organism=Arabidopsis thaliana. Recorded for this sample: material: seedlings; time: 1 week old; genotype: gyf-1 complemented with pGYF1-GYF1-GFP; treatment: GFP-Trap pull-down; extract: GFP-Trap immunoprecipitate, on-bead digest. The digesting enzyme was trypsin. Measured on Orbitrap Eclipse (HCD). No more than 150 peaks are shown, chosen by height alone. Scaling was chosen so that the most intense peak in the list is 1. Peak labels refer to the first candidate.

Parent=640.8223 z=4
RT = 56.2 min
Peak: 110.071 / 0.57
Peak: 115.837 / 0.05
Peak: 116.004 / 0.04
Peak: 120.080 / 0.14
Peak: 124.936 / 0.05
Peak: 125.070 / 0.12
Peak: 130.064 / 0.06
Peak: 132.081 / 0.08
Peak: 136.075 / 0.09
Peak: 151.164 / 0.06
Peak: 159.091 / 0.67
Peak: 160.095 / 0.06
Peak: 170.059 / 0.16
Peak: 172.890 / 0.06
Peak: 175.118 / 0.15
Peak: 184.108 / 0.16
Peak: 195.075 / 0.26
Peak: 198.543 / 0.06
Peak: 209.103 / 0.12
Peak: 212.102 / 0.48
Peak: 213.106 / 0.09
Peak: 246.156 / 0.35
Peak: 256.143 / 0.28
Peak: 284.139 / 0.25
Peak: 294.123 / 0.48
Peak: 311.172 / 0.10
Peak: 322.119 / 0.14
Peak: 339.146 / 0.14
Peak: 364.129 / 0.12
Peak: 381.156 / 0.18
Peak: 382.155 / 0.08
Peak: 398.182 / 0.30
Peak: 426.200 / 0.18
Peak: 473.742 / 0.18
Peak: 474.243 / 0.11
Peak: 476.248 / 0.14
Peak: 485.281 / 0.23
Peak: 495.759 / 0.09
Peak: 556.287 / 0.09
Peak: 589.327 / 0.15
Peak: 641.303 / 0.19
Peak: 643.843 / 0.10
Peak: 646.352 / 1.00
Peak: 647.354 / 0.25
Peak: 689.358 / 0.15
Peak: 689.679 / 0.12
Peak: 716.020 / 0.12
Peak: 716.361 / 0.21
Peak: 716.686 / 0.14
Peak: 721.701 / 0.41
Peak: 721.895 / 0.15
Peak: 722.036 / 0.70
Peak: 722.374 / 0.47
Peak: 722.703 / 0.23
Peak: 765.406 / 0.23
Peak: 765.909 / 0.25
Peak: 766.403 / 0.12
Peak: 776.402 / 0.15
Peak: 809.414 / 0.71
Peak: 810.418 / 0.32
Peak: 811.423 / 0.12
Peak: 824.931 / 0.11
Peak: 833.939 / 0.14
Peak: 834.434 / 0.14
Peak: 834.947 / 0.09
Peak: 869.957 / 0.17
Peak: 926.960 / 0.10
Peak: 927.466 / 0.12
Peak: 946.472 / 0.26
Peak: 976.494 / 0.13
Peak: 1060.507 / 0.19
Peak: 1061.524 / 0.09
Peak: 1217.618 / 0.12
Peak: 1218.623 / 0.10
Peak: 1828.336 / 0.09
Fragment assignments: 646.352 is y6+, 809.414 is y7+, 722.036 is y20+++ isotope, 159.091 is W immonium, 110.071 is H immonium, 212.102 is b2+, 722.374 is y20+++ 2nd isotope, 721.701 is y20+++, 246.156 is y2+, 810.418 is y7+ isotope, 398.182 is b3+, 256.143 is int. PW-CO, 946.472 is y8+, 195.075 is b2-NH3+, 647.354 is y6+ isotope, 765.909 is y14++ isotope, 284.139 is int. PW, 765.406 is y14++, 722.703 is y20+++ 3rd isotope, 1060.507 is y9+, 381.156 is b3-NH3+, 473.742 is y8++, 426.200 is int. PNVD, 184.108 is a2+, 589.327 is y5+, 175.118 is y1+, 689.358 is y19+++, 721.895 is y13++, 476.248 is y4+, 833.939 is y15++, 834.434 is y15++ isotope, 976.494 is y18++, 811.423 is y7+ 2nd isotope, 209.103 is int. AH, 927.466 is y17++ isotope, 824.931 is y15-H2O++, 474.243 is y8++ isotope, 926.960 is y17++, 311.172 is int. PNV, 643.843 is y11++, 213.106 is b2+ isotope, 556.287 is y15+++, 136.075 is Y immonium, 160.095 is W immonium isotope
Match: NPWPNVDAHSGVLLNHYGLTEAR
Probability: 99%
Modifications: none
Explained intensity: 74%
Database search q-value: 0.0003
Measured neutral mass: 2559.260 Da